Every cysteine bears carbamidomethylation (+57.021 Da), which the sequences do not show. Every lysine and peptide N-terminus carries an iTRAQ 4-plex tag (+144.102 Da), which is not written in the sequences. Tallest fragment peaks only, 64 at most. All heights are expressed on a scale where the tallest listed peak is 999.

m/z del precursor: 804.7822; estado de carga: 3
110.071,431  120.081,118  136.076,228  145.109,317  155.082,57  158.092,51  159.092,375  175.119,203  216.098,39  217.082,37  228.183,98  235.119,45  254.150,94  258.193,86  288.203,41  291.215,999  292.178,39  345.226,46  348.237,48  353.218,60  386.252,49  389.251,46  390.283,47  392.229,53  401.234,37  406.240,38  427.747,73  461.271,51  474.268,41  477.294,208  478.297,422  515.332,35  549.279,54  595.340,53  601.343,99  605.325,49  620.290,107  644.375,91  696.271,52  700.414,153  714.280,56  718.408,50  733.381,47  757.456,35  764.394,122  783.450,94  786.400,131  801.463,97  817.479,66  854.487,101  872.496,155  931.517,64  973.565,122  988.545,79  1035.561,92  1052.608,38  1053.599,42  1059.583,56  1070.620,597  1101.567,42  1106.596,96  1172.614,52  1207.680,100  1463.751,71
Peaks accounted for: [(175.119, "y1"), (389.251, "y3"), (605.325, "y5"), (718.408, "y6"), (817.479, "y7"), (973.565, "y9"), (1070.620, "y10"), (1207.680, "y11"), (258.193, "b1"), (386.252, "b2"), (601.343, "b5"), (700.414, "b6"), (801.463, "b7"), (872.496, "b8"), (1035.561, "b9"), (1106.596, "b10"), (158.092, "y1-NH3"), (1052.608, "y10-H2O"), (1053.599, "y10-NH3"), (595.340, "y11-H2O++"), (783.450, "b7-H2O"), (854.487, "b8-H2O"), (155.082, "internal PG"), (216.098, "internal GTG"), (217.082, "internal SE"), (235.119, "internal HP"), (254.150, "internal PGV"), (353.218, "internal PGVV"), (110.071, "imm(H)"), (136.076, "imm(Y)"), (145.109, "tag ion")]
Call: LQGTGVTAYAVHPGVVLSEITR
Chance of being right: 99%
Formula: C105[13C]3H178N29[15N]O32 | Monoisotopic mass: 2411.3294 Da | Precursor mass error: -1.9 ppm | Source protein: Retinol dehydrogenase 12 (Rdh12, Q8BYK4) | Precursor neutral mass: 2411.325 Da

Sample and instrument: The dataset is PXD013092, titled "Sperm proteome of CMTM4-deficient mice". This one is from Mus musculus. Sample conditions: material: sperm; itraq mix: Cmtm4 knockout and wild type. The digest was prepared with trypsin. Acquisition instrument: Q Exactive.